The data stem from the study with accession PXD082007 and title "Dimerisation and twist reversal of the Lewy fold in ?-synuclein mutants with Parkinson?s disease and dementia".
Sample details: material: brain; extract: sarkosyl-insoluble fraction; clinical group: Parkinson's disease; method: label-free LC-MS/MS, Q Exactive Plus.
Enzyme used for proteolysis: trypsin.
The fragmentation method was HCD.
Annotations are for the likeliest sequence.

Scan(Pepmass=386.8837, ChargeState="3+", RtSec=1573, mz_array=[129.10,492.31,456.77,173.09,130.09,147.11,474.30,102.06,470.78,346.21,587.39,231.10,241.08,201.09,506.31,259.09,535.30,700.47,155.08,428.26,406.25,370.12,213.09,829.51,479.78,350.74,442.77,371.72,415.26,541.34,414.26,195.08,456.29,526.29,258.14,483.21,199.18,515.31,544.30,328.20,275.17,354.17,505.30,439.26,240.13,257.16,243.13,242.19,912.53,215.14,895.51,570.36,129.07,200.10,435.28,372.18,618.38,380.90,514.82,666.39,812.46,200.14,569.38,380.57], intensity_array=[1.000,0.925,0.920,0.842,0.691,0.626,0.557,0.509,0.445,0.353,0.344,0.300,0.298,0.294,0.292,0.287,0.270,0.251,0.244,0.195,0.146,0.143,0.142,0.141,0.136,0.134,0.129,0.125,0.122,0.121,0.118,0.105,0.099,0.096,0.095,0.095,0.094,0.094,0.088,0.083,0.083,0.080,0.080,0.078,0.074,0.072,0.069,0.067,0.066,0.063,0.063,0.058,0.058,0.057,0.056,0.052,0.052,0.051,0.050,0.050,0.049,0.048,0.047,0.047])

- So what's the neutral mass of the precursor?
  Subtract 1.00728 from the m/z and multiply the result by 3: 1157.629 Da.

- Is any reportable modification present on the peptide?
  No, none.

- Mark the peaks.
  147.11 [y_1], 275.17 [y_2], 346.21 [y_3], 474.30 [y_4], 587.39 [y_5], 700.47 [y_6], 350.74 [y_6++], 829.51 [y_7], 415.26 [y_7++], 479.78 [y_8++], 544.30 [y_9++], 201.09 [b_2], 129.10 [y_1-H2O], 130.09 [y_1-NH3], 257.16 [y_2-H2O], 258.14 [y_2-NH3], 328.20 [y_3-H2O], 456.29 [y_4-H2O], 570.36 [y_5-NH3], 406.25 [y_7-H2O++], 470.78 [y_8-H2O++], 535.30 [y_9-H2O++], 173.09 [a_2], 200.10 [internal AQ], 200.14 [internal KA], 215.14 [internal EL-CO], 231.10 [internal EE-CO], 241.08 [internal EE-H2O], 242.19 [internal IK], 243.13 [internal EL], 259.09 [internal EE], 354.17 [internal EEL-H2O], 372.18 [internal EEL], 102.06 [imm. E]

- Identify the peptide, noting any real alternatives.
  1. AEEELIKAQK | near certain, 99%
Probably co-isolated: RTVALLTEKK [z=3] - 428.26 [b_4], 505.30 [y_4], 541.34 [b_5], 618.38 [y_5]